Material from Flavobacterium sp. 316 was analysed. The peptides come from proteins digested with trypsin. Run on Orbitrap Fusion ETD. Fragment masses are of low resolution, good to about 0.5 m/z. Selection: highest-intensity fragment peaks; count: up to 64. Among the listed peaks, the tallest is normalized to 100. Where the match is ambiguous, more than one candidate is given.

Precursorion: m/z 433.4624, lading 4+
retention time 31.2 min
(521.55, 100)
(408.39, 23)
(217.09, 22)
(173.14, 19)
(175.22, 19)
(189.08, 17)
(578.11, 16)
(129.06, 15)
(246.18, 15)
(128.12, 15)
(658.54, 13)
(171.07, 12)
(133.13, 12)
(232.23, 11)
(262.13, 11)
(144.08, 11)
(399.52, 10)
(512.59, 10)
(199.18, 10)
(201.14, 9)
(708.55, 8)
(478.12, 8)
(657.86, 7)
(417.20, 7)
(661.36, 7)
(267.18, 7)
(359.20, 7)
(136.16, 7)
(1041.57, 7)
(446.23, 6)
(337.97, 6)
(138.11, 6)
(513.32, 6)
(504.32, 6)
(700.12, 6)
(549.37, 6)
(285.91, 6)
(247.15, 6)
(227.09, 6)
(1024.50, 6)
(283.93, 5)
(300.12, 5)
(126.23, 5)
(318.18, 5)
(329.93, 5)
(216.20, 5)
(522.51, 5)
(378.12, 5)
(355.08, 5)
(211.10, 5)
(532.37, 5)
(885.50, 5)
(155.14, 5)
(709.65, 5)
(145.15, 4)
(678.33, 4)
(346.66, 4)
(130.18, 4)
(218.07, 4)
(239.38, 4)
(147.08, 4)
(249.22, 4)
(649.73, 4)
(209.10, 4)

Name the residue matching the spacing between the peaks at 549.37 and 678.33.
Gap 128.96: glutamate (E), residue mass 129.04.

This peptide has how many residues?
14 residues.

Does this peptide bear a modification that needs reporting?
Yes (carbamidomethylation on C5).

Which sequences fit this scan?
VTDTC[Carbamidomethyl]IPEHEAFRR
Match confidence: firm, 99%

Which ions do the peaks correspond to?
a2 (173.14); y1 (175.22); b2 (201.14); y6++ (408.39); b4 (417.20); y8++ (521.55); y4 (549.37); y9++ (578.11); y10++ (657.86); y5-NH3 (661.36); y5 (678.33); y11++ (708.55); y8 (1041.57)

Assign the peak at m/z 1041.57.
The peak at m/z 1041.57 is the ion y8, which here means the last 8 residues (PEHEAFRR), charge 1+.

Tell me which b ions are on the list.
b2 and b4.

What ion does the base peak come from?
m/z 521.55, ion y8++, the last 8 residues (PEHEAFRR), charge 2+.